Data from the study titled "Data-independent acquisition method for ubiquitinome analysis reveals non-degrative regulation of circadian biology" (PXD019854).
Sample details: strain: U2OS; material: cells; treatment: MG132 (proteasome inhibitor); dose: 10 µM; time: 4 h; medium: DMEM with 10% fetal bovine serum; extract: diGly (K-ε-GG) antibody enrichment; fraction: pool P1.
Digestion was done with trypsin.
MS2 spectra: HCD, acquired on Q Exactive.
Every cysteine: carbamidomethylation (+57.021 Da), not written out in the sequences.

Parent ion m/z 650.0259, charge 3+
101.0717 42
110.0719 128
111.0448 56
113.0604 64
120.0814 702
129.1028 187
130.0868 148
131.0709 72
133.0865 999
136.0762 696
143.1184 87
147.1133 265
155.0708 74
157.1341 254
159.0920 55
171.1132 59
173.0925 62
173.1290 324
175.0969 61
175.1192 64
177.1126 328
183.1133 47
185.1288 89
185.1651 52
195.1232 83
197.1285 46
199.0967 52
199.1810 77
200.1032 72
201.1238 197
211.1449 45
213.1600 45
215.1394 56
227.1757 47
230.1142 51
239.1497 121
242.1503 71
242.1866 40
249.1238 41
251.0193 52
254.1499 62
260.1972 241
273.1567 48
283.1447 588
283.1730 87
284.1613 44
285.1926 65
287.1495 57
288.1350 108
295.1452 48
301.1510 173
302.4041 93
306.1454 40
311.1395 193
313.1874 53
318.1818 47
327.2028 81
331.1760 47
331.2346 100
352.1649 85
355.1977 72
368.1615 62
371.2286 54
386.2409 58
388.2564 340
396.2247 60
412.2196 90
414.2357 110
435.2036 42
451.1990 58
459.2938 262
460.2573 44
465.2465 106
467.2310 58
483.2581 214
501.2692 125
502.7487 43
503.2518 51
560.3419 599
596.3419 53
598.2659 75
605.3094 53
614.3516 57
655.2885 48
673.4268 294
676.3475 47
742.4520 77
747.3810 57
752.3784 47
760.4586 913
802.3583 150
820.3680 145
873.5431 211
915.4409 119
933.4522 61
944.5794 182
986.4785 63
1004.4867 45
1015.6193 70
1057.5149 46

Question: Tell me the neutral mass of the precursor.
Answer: 1947.056 Da = 3 × (m/z − 1.00728).

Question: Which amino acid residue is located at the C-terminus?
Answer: Lysine, symbol K.

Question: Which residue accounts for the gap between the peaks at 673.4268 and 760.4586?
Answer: It works out to 87.0318, which fits serine (S) (residue mass 87.0320).

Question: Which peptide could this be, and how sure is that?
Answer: YFGTFFGLAAISLTAGAIK
Conf.: secure

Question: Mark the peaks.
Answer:
120.0814	Imm-F
129.1028	y1-H2O
130.0868	y1-NH3
136.0762	Imm-Y
143.1184	internal GL-CO
147.1133	y1
157.1341	internal LA-CO
171.1132	internal GL
173.0925	internal TA
173.1290	internal IS-CO
183.1133	internal IS-H2O
185.1288	internal LA
197.1285	internal LT-H2O
200.1032	internal AGA
201.1238	internal IS
215.1394	internal LT
230.1142	internal TAG
242.1503	internal GLA
242.1866	y2-H2O
249.1238	internal TF
260.1972	y2
283.1447	a2
288.1350	internal FGT-H2O
295.1452	internal FF
301.1510	internal TAGA
306.1454	internal FGT
311.1395	b2
313.1874	internal GLAA
318.1818	internal FGL
331.2346	y3
352.1649	internal FFG
368.1615	b3
371.2286	y4-NH3
388.2564	y4
451.1990	b4-H2O
459.2938	y5
560.3419	y6
598.2659	b5-H2O
673.4268	y7
742.4520	y8-H2O
760.4586	y8
802.3583	b7-H2O
820.3680	b7
873.5431	y9
915.4409	b8-H2O
933.4522	b8
944.5794	y10
986.4785	b9-H2O
1004.4867	b9
1015.6193	y11
1057.5149	b10-H2O

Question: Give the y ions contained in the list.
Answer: y1, y2, y3, y4, y5, y6, y7, y8, y9, y10 and y11.

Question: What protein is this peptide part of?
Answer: Plasminogen receptor (KT) (PLGRKT, Q9HBL7), residues 56 to 74.